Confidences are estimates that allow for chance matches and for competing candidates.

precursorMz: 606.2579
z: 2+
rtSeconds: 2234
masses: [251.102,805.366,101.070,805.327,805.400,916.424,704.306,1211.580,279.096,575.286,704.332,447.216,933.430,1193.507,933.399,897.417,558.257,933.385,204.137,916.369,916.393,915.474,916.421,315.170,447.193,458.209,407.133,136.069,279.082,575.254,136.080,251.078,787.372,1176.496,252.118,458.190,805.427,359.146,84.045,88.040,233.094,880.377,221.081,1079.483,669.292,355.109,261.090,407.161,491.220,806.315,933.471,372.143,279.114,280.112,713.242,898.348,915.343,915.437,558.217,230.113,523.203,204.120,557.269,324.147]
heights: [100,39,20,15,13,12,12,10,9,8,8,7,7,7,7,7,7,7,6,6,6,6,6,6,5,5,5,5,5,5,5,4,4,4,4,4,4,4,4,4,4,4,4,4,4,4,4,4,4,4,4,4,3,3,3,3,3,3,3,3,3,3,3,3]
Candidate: DYQTEQNEGK
Confidence: confident
Modifications: none | Formula: C49H74N14O22 | Calculated mass: 1210.5102 Da | Mass error: -7.4 ppm | Bonds covered: 6 of 9 | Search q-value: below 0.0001 | Protein match: Maltose epimerase (Lreu_1538, A5VLQ9) | Protein's organism: Limosilactobacillus reuteri | Neutral mass: 1210.501 Da | Order not fixed by the main ion series: D1-Y2, N7-E8, G9-K10
Marked peaks:
* 251.102 = a2+
* 805.366 = y7+
* 101.070 = immonium Q
* 279.096 = b2+
* 575.286 = y5+
* 704.332 = y6+
* 447.216 = y4+
* 933.430 = y8+
* 558.257 = y5-NH3+
* 204.137 = y2+
* 916.393 = y8-NH3+
* 315.170 = y3-H2O+
* 458.209 = y8-H2O++
* 787.372 = y7-H2O+
* 84.045 = immonium E-H2O
* 88.040 = a1+
* 1079.483 = y9-NH3+
* 261.090 = b2-H2O+
* 407.161 = b3+
* 915.437 = y8-H2O+
* 230.113 = int QT
* 557.269 = y5-H2O+

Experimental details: Cells removed by repeated centrifugation and 0.45 µm filtration; vesicles pelleted by ultracentrifugation. Pellets lysed by pressure in n-propanol/ammonium bicarbonate; pressure-cycling trypsin digestion; C18 nano-LC 180 min gradient, TripleTOF 5600 data-dependent MS/MS. Proteins were subjected to digestion with trypsin. Measured on TripleTOF 5600.